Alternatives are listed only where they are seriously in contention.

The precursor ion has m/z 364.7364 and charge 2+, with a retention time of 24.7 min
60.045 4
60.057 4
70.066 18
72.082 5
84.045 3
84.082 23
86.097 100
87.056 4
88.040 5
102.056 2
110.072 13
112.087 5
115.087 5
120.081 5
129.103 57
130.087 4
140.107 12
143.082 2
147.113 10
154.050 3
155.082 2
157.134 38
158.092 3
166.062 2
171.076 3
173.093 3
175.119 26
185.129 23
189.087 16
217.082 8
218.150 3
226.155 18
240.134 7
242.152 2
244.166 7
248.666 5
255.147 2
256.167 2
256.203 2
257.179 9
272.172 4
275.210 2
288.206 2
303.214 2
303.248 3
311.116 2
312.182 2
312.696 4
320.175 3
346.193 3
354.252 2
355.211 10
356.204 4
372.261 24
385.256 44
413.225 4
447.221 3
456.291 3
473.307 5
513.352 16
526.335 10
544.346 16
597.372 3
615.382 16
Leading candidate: LAATPKK 99%
Formula: C33H61N9O9 | Calculated mass: 727.4592 Da | Precursor error: -1.3 ppm | Share of listed intensity explained: 59% | Cleavages seen: 6 of 6 | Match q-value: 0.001 | Protein match: Histone H1.0 (H1-0, P07305) | Residues: 150-156 | Protein's organism: Homo sapiens | Neutral mass: 727.458 Da | Residues whose order the peaks leave open: none
Interpreted peaks: 86.097 [imm. L/I], 129.103 [y1-H2O], 157.134 [a2], 372.261 [y3], 185.129 [b2], 84.082 [imm. K-NH3], 226.155 [int. PK], 70.066 [imm. P], 544.346 [y5], 615.382 [y6], 147.113 [y1], 526.335 [y5-H2O], 115.087 [int. AA-CO], 473.307 [y4], 130.087 [y1-NH3], 597.372 [y6-H2O], 173.093 [int. AT], 256.167 [b3], 143.082 [int. AA], 155.082 [int. AT-H2O], 354.252 [y3-H2O], 275.210 [y2]

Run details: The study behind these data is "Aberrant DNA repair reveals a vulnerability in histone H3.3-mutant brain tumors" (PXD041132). The sample was sourced from Homo sapiens. Recorded for this sample: strain: U2OS; material: cells (histone gel bands from total extract). The digesting enzyme was trypsin. Instrument: Q Exactive HF (fragmentation by HCD).